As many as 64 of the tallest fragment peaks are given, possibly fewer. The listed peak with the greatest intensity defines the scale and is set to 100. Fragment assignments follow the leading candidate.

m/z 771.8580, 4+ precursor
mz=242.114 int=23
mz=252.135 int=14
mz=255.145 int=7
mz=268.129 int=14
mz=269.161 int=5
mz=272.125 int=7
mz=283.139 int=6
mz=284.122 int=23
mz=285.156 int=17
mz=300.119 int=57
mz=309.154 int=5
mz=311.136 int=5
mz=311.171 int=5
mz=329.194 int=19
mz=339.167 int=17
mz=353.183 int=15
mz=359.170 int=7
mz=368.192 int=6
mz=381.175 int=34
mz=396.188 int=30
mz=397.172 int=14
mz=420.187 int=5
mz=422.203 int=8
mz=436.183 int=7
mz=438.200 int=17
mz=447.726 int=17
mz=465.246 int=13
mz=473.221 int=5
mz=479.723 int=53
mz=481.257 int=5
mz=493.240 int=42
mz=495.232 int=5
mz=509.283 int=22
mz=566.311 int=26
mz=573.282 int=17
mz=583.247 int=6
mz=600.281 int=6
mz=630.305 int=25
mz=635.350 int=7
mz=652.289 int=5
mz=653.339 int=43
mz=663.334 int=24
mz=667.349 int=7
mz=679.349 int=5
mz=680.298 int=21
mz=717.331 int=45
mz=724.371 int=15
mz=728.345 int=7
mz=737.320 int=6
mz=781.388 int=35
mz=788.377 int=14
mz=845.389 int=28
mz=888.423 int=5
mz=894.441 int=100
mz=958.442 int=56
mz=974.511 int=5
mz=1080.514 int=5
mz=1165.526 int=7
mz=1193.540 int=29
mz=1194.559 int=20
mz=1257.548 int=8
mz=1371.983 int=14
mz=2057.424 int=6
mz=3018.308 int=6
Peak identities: 329.194 = y3 +GPR; 573.282 = y5 +PM(ox); 630.305 = y6 +G; 717.331 = y7 +S; 359.170 = y7++; 788.377 = y8 +A; 845.389 = y9 +G; 958.442 = y10 +P(ox); 479.723 = y10++; 1257.548 = y13 +P(ox)GE; 663.334 = b8; 255.145 = y2-NH3; 509.283 = y5-CH4SO; 653.339 = y7-CH4SO; 724.371 = y8-CH4SO; 781.388 = y9-CH4SO; 894.441 = y10-CH4SO; 447.726 = y10-CH4SO++; 635.350 = a8; 242.114 = internal-GAP(ox); 252.135 = internal-GPP; 268.129 = internal-P(ox)GP; 283.139 = internal-GPQ; 284.122 = internal-PGE; 300.119 = internal-GEP(ox); 309.154 = internal-GPPG; 339.167 = internal-PGAP(ox); 381.175 = internal-PPGE; 396.188 = internal-P(ox)GPQ; 397.172 = internal-PGEP(ox); 422.203 = internal-P(ox)GPPG; 493.240 = internal-P(ox)GPPGA
Sequences that fit:
1. GLP(ox)GPPGAP(ox)GPQGFQGPPGEP(ox)GEP(ox)GASGPM(ox)GPR (10%)
2. GLPGPP(ox)GAP(ox)GPQGFQGPPGEP(ox)GEP(ox)GASGPM(ox)GPR (10%)
3. GLP(ox)GPPGAPGPQGFQGPP(ox)GEP(ox)GEP(ox)GASGPM(ox)GPR (10%)
4. GLP(ox)GPPGAP(ox)GPQGFQGPPGEP(ox)GEP(ox)GASGP(ox)MGPR (5%)
The doubt is over which residue is modified.
Observed mass: 3083.403 Da

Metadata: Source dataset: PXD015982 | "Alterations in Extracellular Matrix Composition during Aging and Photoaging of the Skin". Taxon: Homo sapiens. The proteins were cleaved with trypsin. Acquisition details: instrument LTQ Orbitrap Velos, fragmentation HCD.